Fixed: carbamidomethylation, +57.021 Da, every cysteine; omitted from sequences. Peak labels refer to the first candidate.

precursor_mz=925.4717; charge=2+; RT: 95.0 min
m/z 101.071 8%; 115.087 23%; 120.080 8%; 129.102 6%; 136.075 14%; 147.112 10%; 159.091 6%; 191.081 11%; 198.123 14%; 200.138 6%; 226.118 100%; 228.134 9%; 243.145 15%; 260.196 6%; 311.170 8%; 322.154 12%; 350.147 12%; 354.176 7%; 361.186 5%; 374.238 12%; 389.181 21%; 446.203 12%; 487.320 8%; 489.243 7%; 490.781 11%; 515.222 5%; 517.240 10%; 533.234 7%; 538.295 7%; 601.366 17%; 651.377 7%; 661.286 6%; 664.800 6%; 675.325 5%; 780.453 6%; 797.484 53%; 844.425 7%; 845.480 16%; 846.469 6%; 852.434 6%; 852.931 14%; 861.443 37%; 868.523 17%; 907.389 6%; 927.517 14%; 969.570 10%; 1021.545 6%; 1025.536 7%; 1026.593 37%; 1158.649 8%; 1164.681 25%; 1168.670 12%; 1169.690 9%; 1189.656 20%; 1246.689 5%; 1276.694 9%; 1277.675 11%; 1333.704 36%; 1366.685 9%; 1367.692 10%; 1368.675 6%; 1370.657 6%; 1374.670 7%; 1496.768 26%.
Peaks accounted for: b3 (226.118); y7 (797.484); y16(2+) (861.443); y10 (1026.593); y13 (1333.704); y14 (1496.768); int(PQY) (389.181); y11 (1189.656); y8 (868.523); y5 (601.366); a3 (198.123); imm Y (136.075); y16-NH3(2+) (852.931); y3 (374.238); int(PQYG) (446.203); y9 (969.570); y1 (147.112); b5 (517.240); y12 (1276.694); int(NL) (228.134); int(PVN) (311.170); a2 (101.071); y4 (487.320); b4 (354.176); int(PVNLNI) (651.377); int(PVNLN) (538.295); int(PQYGS) (533.234); a5 (489.243); y16-H2O(2+) (852.434); y1-H2O (129.102); y2 (260.196); y7-NH3 (780.453); b7 (661.286); int(NL-CO) (200.138)
Ranking:
- GAPQYGSYGTAPVNLNIK (99%)
Error: -4.4 ppm; Bond coverage: 15 of 17; Source protein: Pre-mRNA 3'-end-processing factor FIP1 (FIP1L1, Q6UN15); Location: 106-123

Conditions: Organism of origin: Homo sapiens. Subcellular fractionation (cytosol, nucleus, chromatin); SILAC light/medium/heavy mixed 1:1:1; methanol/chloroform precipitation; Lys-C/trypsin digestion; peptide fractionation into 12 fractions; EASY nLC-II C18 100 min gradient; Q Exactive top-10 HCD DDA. The sample: material: cultured cells; method: SILAC triplex (light, medium, heavy), Q Exactive HCD DDA; mixed cell types: embryonic stem cells, embryonic stem cell-derived MSC, bone marrow-derived MSC; extract: chromatin-bound protein fraction; fraction: 12. MS/MS fragmentation: HCD.